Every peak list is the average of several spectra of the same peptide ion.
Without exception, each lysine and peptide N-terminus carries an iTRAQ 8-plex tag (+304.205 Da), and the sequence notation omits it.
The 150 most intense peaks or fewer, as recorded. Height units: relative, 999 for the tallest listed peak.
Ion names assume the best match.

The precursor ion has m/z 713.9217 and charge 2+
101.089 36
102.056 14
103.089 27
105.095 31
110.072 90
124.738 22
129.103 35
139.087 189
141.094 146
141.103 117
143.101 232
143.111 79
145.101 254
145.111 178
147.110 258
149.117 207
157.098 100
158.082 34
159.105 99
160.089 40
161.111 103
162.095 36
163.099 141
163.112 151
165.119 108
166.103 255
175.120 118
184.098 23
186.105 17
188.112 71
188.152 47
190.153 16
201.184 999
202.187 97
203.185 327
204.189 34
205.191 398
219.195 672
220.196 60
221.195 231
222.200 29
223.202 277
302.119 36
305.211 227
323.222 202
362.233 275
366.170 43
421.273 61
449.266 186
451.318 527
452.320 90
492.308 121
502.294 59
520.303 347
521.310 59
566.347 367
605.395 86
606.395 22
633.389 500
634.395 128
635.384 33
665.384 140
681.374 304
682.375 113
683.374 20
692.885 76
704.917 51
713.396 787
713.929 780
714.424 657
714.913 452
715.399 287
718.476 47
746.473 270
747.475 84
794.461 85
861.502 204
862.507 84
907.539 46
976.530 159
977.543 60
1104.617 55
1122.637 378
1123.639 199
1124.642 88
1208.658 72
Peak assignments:
whole tag: 305.21
b1+: 362.23
a2+: 421.27
b2+: 449.27
y1+: 451.32
y1+ M+1: 452.32
a3+: 492.31
b3-H2O+: 502.29
b3+: 520.30
b3+ M+1: 521.31
y2+: 566.35
a4+: 605.40
a4+ M+1: 606.40
b4+: 633.39
b4+ M+1: 634.40
y3+: 681.37
y3+ M+1: 682.38
y3+ M+2: 683.37
precursor-H2O++: 704.92
precursor++: 713.93
precursor++ M+1: 714.42
a5+: 718.48
b5+: 746.47
b5+ M+1: 747.48
y4+: 794.46
b6+: 861.50
b6+ M+1: 862.51
y5+: 907.54
b7+: 976.53
b7+ M+1: 977.54
Top candidate: GSALIN[Deamidated]DK
Estimated probability: 0.99
Share of listed intensity explained: 39%
Cleavages seen: 7 of 7

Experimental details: Sample: Escherichia coli. Fragmentation type: HCD.